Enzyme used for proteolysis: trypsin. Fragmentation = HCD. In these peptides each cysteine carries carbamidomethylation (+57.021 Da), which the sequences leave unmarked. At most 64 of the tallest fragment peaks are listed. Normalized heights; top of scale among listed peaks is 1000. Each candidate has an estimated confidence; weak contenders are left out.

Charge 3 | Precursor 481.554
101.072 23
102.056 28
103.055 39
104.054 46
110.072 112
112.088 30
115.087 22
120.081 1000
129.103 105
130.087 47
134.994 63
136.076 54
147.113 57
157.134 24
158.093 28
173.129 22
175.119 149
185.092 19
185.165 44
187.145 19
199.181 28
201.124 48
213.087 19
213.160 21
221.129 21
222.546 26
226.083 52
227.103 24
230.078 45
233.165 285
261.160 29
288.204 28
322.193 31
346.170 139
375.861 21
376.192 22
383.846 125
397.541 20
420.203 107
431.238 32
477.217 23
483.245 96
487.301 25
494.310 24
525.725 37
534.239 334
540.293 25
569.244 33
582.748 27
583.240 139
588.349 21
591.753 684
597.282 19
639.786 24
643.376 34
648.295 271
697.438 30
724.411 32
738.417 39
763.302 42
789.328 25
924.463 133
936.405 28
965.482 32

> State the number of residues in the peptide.
The peptide has 11 residues.

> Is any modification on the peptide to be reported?
Yes, the following: deamidation on N3.

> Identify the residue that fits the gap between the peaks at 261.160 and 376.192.
That is a gap of 115.032, so it matches asparagine (N) with deamidation (residue mass 115.027).

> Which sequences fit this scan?
FLN[Deamidated]NFDRDMNR
Certainty: high

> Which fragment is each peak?
175.119 (y1); 420.203 (y3); 346.170 (y5 2+); 477.217 (y7 2+); 534.239 (y8 2+); 591.753 (y9 2+); 648.295 (y10 2+); 261.160 (b2); 376.192 (b3); 158.093 (y1-NH3); 789.328 (y6-NH3); 936.405 (y7-NH3); 525.725 (y8-NH3 2+); 582.748 (y9-H2O 2+); 583.240 (y9-NH3 2+); 639.786 (y10-NH3 2+); 233.165 (a2); 230.078 (int. N[Deamidated]N); 104.054 (immonium M); 112.088 (immonium R-NH3); 120.081 (immonium F)